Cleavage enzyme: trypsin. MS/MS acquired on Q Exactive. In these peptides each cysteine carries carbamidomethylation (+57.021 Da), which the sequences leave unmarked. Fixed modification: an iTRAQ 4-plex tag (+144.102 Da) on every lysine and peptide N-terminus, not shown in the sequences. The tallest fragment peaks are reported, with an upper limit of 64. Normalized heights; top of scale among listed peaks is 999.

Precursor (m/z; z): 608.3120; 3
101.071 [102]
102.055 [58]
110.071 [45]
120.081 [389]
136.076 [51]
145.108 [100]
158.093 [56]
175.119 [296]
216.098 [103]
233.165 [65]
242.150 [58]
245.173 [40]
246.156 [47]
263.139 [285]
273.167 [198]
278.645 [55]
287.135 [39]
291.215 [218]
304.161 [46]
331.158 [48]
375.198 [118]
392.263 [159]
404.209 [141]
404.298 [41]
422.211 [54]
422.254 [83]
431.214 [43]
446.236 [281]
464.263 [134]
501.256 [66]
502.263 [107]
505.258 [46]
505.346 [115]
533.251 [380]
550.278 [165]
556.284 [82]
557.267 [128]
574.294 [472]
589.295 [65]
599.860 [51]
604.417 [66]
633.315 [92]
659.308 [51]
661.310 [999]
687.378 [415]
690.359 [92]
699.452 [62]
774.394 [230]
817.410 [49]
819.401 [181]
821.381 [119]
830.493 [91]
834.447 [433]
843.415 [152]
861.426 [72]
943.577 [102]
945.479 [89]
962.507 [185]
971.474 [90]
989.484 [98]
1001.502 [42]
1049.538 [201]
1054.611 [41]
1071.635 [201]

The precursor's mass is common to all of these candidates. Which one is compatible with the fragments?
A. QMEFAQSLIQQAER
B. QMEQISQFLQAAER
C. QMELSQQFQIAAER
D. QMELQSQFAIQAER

B
Matched ions (b and y): 6 for A, 16 for B, 13 for C and 14 for D.

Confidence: confident, 99%
Interpreted peaks:
101.071  imm. Q
102.055  imm. E
120.081  imm. F
145.108  cleaved tag
158.093  y1-17
175.119  y1
216.098  internal SQ
242.150  internal QI
245.173  a1
273.167  b1
278.645  y5-18(2+)
287.135  y2-17
304.161  y2
375.198  y3
404.209  b2
446.236  y4
505.258  a3
533.251  b3
556.284  y5-18
557.267  y5-17
574.294  y5
633.315  a4
661.310  b4
687.378  y6
774.394  b5
834.447  y7
843.415  b6-18
861.426  b6
945.479  y8-17
962.507  y8
971.474  b7-18
989.484  b7
1049.538  y9